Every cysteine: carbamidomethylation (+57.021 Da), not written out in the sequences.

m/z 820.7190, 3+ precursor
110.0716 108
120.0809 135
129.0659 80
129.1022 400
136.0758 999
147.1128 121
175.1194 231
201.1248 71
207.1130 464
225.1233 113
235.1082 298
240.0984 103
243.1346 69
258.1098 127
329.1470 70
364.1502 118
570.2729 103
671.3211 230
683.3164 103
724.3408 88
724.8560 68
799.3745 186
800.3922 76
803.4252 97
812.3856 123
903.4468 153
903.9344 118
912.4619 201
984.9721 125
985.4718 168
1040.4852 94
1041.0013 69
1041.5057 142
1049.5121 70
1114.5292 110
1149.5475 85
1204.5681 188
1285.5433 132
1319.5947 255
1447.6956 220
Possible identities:
1. YAEQYSATVKDYELQTMTYR - 0.99
PTMs: none; Precursor error: +1.5 ppm; From protein: Dystonin (DST, Q03001); Species: Homo sapiens; Stretches of unproven order: Y1-A2, S6-V9, M17-Y19
Labelled peaks: 136.08 -> Y immonium | 175.12 -> y1 | 201.12 -> int TV | 207.11 -> a2 | 225.12 -> int EL-18 | 235.11 -> b2 | 240.10 -> int EQ-18 | 243.13 -> int EL | 258.11 -> int EQ | 329.15 -> int AEQ | 364.15 -> b3 | 570.27 -> y4 | 671.32 -> y5 | 724.34 -> y11(2+) | 799.37 -> y6 | 903.45 -> y15(2+) | 912.46 -> y7 | 984.97 -> y16(2+) | 985.47 -> y16(2+)+i | 1040.49 -> y17-17(2+) | 1041.51 -> y8 | 1204.57 -> y9 | 1319.59 -> y10 | 1447.70 -> y11

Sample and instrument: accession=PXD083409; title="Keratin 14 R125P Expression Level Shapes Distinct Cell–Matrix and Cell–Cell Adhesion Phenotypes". organism=Homo sapiens. Conditions of this sample: material: integrin adhesion complexes from keratinocytes; time: 72 h culture; extract: DTBP-crosslinked integrin adhesion complex isolation, in-gel trypsin digestion. Proteins were digested with trypsin. The instrument used was Q Exactive HF.